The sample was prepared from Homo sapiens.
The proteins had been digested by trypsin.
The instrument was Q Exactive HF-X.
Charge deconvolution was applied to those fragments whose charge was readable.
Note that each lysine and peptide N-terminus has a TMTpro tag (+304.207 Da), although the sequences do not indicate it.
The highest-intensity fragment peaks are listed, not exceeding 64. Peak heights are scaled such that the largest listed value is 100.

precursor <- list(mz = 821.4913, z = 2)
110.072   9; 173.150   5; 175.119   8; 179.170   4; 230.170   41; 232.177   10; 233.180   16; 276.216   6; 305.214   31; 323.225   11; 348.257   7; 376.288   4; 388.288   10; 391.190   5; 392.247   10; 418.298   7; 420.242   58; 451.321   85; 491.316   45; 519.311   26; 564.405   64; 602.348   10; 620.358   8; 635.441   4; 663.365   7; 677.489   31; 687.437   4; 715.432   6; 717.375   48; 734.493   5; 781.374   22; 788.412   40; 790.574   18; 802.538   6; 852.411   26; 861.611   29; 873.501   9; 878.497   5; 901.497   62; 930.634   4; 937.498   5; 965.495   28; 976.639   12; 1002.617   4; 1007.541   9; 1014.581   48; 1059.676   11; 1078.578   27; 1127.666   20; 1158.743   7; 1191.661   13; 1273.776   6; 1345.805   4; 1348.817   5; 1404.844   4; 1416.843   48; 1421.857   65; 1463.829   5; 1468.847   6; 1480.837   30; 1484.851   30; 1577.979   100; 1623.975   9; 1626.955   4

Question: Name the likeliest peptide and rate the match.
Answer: DVM[+15.9949]DALILK
Certainty: 0.99
Close rivals: n/a

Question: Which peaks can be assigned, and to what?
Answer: 451.321 (y1), 564.405 (y2), 677.489 (y3), 790.574 (y4), 861.611 (y5), 976.639 (y6), 420.242 (b1), 519.311 (b2), 781.374 (b4), 852.411 (b5), 965.495 (b6), 1078.578 (b7), 1191.661 (b8), 1059.676 (y7-CH4SO), 1158.743 (y8-CH4SO), 602.348 (b3-CH4SO), 717.375 (b4-CH4SO), 788.412 (b5-CH4SO), 901.497 (b6-CH4SO), 1014.581 (b7-CH4SO), 1127.666 (b8-CH4SO), 392.247 (a1), 491.316 (a2), 937.498 (a6), 305.214 (intact tag)